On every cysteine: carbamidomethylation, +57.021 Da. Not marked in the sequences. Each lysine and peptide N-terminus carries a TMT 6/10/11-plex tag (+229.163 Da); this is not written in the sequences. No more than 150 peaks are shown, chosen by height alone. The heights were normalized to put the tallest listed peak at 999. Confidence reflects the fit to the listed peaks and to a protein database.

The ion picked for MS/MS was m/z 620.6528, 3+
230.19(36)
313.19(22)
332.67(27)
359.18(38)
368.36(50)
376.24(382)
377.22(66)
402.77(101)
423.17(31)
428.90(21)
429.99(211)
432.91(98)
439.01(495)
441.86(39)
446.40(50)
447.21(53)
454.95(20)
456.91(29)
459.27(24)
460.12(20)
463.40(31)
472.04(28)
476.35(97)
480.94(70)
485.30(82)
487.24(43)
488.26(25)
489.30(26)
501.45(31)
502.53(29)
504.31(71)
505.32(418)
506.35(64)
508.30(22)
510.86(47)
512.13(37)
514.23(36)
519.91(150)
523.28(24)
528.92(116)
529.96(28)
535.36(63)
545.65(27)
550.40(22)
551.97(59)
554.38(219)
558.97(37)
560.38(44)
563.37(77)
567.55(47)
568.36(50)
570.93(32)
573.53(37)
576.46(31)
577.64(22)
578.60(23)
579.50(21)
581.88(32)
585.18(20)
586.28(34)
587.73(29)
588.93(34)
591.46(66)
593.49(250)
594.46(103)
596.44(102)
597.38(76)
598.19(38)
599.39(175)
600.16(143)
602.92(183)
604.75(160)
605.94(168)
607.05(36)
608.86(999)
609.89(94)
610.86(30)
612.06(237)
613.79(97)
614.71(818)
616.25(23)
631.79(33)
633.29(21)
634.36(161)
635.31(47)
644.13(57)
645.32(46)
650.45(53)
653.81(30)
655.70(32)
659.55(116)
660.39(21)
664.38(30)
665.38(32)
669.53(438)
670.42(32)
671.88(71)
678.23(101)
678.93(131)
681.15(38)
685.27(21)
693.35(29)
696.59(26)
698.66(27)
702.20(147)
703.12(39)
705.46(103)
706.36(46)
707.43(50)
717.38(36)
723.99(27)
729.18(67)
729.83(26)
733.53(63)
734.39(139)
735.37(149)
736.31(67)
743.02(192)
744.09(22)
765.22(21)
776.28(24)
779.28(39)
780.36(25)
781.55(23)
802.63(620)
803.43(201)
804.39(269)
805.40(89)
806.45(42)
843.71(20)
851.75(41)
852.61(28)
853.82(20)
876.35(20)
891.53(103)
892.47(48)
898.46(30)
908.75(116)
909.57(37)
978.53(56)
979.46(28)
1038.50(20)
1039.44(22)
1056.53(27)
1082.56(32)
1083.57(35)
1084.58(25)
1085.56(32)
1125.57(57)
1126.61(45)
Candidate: SLGSMVSSM[Oxidation]TEEK (prob. 0.99)
Modifications: oxidation on M9
Theoretical neutral mass: 1858.9422 Da
Bonds covered: 8 of 12
Termini: one end was not made by the enzyme
Order not fixed by the main ion series: S1-M5
Annotation: y1 (376.24), y2 (505.32), y3 (634.36), y4 (735.37), y6++ (485.30), y7 (1056.53), y7++ (528.92), b5 (705.46), b6 (804.39), b6++ (402.77), b7 (891.53), b8 (978.53), b9 (1125.57), b10++ (613.79), b12++ (743.02), y6-H2O++ (476.35), y7-H2O++ (519.91), b9-H2O++ (554.38), b10-H2O++ (604.75), b11-H2O++ (669.53), a3 (459.27), b11++ or y10-H2O++ (678.23), precursor-H2O+++ (614.71), y1 13C (377.22), y2 13C (506.35), y3 13C (635.31), b5 13C (706.36), y4 13C (736.31), b6 13C (805.40), b7 13C (892.47), b8 13C (979.46), b9 13C (1126.61)

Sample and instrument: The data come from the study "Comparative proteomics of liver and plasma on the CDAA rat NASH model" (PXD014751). Sample source (organism): Rattus norvegicus. Conditions of this sample: strain: Han Wistar (RjHan:WI); time: 12 weeks on diet; diet: CDAA and CSAA animals mixed in one TMT plex. Peptides were generated by digestion with trypsin. MS instrument: Orbitrap Fusion Lumos | fragmentation: CID. Fragment masses are of low resolution, good to about 0.5 m/z.